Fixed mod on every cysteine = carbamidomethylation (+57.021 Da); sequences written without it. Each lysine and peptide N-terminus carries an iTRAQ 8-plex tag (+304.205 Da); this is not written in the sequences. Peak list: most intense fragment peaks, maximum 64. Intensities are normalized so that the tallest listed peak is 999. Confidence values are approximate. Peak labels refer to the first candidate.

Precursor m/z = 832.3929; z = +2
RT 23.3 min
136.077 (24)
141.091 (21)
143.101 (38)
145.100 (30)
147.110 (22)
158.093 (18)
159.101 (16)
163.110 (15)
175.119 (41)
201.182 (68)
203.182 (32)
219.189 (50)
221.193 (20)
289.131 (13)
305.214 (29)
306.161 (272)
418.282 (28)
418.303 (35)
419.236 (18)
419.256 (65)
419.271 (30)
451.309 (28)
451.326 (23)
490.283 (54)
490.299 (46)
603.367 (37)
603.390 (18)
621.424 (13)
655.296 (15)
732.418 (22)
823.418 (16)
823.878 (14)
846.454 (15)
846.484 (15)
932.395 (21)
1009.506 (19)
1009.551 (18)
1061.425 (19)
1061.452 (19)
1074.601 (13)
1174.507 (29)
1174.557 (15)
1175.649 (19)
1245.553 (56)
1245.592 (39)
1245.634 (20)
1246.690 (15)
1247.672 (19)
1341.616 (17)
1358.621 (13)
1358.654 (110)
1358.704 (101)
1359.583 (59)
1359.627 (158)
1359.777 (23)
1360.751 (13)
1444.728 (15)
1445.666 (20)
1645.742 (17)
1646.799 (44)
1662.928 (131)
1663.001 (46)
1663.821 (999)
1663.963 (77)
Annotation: 306.16 = y2 | 1358.65 = b9 | 419.26 = b1 | 1245.55 = y10 | 490.30 = b2 | 175.12 = y1 | 603.37 = b3 | 1174.51 = y9 | 305.21 = whole tag | 136.08 = imm. Y | 732.42 = b4 | 932.40 = y7 | 1061.43 = y8 | 1009.51 = b6 | 158.09 = y1-NH3 | 1341.62 = b9-NH3 | 846.45 = b5 | 655.30 = y5 | 823.88 = prec-NH3++ | 289.13 = y2-NH3
Peptide: NALENYAYN(deam)MR
P(correct): 99%
Modified residues: deamidation on N9
Elemental formula: C65[13C]7H110N19[15N]O23S
Theoretical neutral mass: 1662.7979 Da
Mass error: -16.0 ppm
Stretches of unproven order: A7-N9

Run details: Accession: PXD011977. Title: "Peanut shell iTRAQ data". The specimen is from Arachis hypogaea. Sample details: run type: fraction series; material: shell; extract: high-pH reversed-phase peptide fraction; itraq channels: mixed treatment conditions. Enzymatic digestion was performed using trypsin. The spectra were recorded on TripleTOF 5600.